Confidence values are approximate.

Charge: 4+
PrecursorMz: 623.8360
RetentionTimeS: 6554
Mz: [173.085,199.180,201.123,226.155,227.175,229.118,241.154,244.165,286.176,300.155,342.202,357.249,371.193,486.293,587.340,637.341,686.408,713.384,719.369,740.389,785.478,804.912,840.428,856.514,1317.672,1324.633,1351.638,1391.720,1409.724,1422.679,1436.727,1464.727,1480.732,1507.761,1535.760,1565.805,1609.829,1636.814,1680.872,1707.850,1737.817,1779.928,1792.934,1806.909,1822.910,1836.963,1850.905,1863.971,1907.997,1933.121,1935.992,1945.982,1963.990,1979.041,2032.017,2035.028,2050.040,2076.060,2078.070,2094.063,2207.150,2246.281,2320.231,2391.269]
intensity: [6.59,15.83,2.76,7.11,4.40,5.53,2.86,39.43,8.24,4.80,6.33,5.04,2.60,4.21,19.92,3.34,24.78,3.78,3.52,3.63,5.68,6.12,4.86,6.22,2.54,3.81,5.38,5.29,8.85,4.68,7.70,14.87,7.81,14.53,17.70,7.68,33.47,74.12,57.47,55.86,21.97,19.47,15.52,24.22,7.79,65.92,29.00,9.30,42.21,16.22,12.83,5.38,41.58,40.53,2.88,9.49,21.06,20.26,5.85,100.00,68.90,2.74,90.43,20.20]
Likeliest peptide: no confident match
Precursor neutral mass: 2491.315 Da

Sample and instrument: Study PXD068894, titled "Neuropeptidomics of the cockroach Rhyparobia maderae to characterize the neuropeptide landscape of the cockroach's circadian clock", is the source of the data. Sample conditions: organism: Rhyparobia maderae; material: brain and retrocerebral complex; health: healthy adult male; extract: 50% methanol, 1% formic acid. The peptides come from proteins digested with trypsin. Tandem mass spectra were obtained on Q Exactive Plus.